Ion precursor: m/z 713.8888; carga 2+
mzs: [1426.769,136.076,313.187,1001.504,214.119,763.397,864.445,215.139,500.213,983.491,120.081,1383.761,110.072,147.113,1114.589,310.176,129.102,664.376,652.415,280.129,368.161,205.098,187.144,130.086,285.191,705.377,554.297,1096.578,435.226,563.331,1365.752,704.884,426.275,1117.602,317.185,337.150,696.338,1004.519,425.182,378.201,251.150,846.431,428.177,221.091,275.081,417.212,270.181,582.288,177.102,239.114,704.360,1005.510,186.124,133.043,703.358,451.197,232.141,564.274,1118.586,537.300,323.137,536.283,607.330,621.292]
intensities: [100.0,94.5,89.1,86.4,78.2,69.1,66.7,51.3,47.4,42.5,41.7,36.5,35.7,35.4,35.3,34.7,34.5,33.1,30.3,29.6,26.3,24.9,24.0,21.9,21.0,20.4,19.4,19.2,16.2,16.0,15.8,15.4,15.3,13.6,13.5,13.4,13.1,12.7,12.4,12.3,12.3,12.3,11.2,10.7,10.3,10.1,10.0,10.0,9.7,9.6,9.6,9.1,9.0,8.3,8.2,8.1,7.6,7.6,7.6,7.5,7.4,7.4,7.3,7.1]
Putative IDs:
  (+43.01)-GLVLHTPENLYK - very likely, 85%
  another sequence or form - long shot, 15%
Modifications: carbamylation on the N-terminus
Calculated monoisotopic mass: 1425.7616 Da
Precursor mass error: +1.0 ppm
Share of listed intensity explained: 64%
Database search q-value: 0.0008
Marked peaks: 110.072 (H immonium), 129.102 (y1-18), 130.086 (y1-17), 136.076 (Y immonium), 147.113 (y1), 186.124 (a2), 214.119 (b2), 239.114 (int(HT)), 251.150 (int(LH)), 285.191 (a3), 310.176 (y2), 313.187 (b3), 426.275 (b4), 537.300 (y4), 563.331 (b5), 607.330 (y10(2+)), 664.376 (b6), 704.884 (parent-18(2+)), 705.377 (parent-17(2+)), 763.397 (y6), 846.431 (y7-18), 864.445 (y7), 983.491 (y8-18), 1001.504 (y8), 1004.519 (b9), 1096.578 (y9-18), 1114.589 (y9), 1117.602 (b10), 1426.769 (parent)

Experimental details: Species of origin: Nematostella vectensis. Peptides were produced with trypsin as the protease. Data acquired on Q Exactive. Multiply charged fragments may be listed at their singly charged m/z, since the data were charge-deconvoluted.